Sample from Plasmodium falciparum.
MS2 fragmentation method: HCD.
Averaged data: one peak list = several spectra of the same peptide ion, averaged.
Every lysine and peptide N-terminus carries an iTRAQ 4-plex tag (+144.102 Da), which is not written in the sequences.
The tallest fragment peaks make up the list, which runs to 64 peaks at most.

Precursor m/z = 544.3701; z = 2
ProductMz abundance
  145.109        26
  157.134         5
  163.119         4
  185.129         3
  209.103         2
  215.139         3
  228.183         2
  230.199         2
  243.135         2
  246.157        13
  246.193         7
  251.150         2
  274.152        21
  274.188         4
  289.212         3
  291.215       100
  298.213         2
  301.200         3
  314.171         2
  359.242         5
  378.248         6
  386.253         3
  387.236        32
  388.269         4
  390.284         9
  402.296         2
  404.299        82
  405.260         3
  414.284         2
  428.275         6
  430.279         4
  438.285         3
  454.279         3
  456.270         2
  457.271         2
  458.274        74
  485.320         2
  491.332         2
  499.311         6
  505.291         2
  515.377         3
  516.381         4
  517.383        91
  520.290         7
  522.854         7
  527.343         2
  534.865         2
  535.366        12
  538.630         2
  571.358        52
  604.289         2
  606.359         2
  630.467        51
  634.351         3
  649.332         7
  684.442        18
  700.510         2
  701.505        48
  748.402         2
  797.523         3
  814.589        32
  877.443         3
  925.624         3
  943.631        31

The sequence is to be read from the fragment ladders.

Taking the precursor at m/z 544.3701 with its charge of 2+, we get a neutral mass of 1086.726 Da.

For the y series, read from the C-terminus and start from water plus a proton (19.018):
y1 291.215: +272.197 = K(+144.10)
y2 404.299: +113.084 = L/I
y3 517.383: +113.084 = L/I
y4 630.467: +113.084 = L/I
y5 701.505: +71.038 = A
y6 814.589: +113.084 = L/I
What is left from the last y ion to MH+: 273.14 = E with the terminal +144.10

The b series is read from the N-terminus and starts from a proton (1.007):
b1 274.152: +273.145 = E with the terminal +144.10
b2 387.236: +113.084 = L/I
b3 458.274: +71.038 = A
b4 571.358: +113.084 = L/I
b5 684.442: +113.084 = L/I
b6 797.523: +113.081 = L/I
Spacing between the final b ion and MH+ minus water: 272.20 = K(+144.10)

The assignment is EIAILIK, and calculation gives its mass as 1086.726 Da. The masses do not tell L from I, so that choice is not read from the ladders.

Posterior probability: 99%
Ion assignments: y1+ (291.215), y3+ (517.383), y2+ (404.299), b3+ (458.274), b4+ (571.358), y4+ (630.467), y5+ (701.505), b2+ (387.236), y6+ (814.589), cleaved tag (145.109), b1+ (274.152), b5+ (684.442), a1+ (246.157), parent-H2O++ (535.366), internal IA-CO (157.134), a2+ (359.242), y1-NH3+ (274.188), a3+ (430.279), internal IA (185.129), b6+ (797.523), internal IAI (298.213)